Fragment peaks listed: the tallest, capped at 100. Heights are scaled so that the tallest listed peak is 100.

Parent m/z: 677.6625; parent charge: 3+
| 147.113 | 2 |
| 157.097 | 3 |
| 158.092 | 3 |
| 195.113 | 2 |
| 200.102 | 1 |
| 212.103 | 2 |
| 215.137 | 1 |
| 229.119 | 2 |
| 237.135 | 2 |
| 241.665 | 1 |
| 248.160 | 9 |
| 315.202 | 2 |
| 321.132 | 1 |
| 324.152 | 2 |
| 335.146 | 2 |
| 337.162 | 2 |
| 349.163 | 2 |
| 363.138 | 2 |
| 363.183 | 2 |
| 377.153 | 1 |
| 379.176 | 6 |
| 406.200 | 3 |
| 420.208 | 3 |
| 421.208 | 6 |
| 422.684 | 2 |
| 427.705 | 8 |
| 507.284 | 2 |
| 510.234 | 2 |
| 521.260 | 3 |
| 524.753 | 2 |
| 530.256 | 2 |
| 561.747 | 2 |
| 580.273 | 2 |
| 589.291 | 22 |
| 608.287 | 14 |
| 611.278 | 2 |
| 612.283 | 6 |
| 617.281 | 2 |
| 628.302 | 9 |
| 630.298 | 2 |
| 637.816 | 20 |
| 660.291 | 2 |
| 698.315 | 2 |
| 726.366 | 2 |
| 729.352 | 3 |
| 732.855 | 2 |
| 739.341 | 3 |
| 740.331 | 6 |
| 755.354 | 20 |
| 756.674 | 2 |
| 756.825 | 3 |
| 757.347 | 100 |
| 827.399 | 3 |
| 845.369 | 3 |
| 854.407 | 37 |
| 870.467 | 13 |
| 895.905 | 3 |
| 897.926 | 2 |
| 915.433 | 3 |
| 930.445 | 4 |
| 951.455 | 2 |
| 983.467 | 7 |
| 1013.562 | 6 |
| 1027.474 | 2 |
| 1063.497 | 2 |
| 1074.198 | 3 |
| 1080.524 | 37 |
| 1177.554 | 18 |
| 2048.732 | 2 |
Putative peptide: (+43.01)-IERGEEPPPEVFSTGDTK
Assignment confidence: 0.99
Competing matches: none close
Calculated mass: 2029.9593 Da
Protein match: AT-rich interactive domain-containing protein 1B (ARID1B, Q8NFD5)
Location: 1226-1243
Species: Homo sapiens
Measured neutral mass: 2029.966 Da
Peak assignments: 147.113 y(1), 157.097 b(1), 195.113 int(PP), 229.119 int(EV), 248.160 y(2), 324.152 int(EPP), 363.183 y(3), 379.176 b(6)(2+), 420.208 y(4), 421.208 int(EPPP), 427.705 b(7)(2+), 521.260 y(5), 524.753 b(9)(2+), 580.273 b(10)-18(2+), 589.291 y(11)(2+), 608.287 y(6), 611.278 b(5)-17, 628.302 b(5), 630.298 b(11)-17(2+), 637.816 y(12)(2+), 729.352 a(6), 739.341 b(6)-18, 740.331 b(6)-17, 755.354 y(7), 757.347 b(6), 854.407 b(7), 951.455 b(8), 983.467 y(9), 1063.497 y(10)-17, 1080.524 y(10), 1177.554 b(10)

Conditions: Sample origin: Homo sapiens. Sample details: strain: U2OS; extract: His10-SUMO-2 conjugate purification (denaturing). Proteolysis: trypsin. Ion dissociation was performed by HCD.